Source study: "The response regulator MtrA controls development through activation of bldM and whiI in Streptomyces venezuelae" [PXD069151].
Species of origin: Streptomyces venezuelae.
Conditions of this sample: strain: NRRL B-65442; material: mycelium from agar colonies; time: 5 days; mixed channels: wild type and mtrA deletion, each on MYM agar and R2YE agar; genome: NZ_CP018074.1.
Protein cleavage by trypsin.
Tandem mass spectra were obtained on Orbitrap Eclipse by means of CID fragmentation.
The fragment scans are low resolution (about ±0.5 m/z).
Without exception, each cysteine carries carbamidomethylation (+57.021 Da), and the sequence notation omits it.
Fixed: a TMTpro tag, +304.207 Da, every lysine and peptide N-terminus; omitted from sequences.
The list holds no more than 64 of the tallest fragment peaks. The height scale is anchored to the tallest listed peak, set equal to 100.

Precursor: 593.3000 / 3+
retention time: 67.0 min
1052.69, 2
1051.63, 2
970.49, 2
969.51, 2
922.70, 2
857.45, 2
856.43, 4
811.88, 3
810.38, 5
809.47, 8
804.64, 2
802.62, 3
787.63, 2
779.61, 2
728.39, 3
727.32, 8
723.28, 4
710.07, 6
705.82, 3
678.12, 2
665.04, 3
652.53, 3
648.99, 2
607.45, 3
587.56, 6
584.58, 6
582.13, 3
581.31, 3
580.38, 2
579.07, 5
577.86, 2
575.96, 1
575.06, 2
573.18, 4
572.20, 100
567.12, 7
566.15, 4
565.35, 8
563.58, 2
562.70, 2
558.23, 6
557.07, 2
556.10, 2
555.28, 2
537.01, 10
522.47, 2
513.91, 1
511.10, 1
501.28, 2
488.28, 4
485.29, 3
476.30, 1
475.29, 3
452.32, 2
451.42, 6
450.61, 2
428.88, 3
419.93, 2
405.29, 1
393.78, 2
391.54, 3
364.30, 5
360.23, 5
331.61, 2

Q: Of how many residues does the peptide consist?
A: It has 12 residues.

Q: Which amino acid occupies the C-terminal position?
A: Arginine [R].

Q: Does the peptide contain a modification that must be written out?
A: Yes, it carries oxidation on M1.

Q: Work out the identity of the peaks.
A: [(360.23, "y3"), (475.29, "y4"), (727.32, "y6"), (364.30, "y6++"), (856.43, "y7"), (428.88, "y7++"), (485.29, "y8++"), (607.45, "y10++"), (565.35, "b2"), (809.47, "b4"), (922.70, "b5"), (1051.63, "b6"), (652.53, "b8++"), (710.07, "b9++"), (572.20, "y5-H2O"), (476.30, "y4 iso1"), (573.18, "y5-H2O iso1"), (728.39, "y6 iso1"), (810.38, "b4 iso1"), (857.45, "y7 iso1"), (1052.69, "b6 iso1")]

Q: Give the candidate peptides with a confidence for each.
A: M[+15.9949]IPFLEHDDANR
P(correct): 0.99
Competing matches: none found

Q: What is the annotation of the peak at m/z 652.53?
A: m/z 652.53 is assigned as b8++, that is, the first 8 residues (MIPFLEHD), charge 2+.

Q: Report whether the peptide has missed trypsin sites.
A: The peptide contains none.

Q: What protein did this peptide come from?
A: DNA-directed RNA polymerase subunit beta (rpoB, A0A5P2BEC6), residues 579 to 590.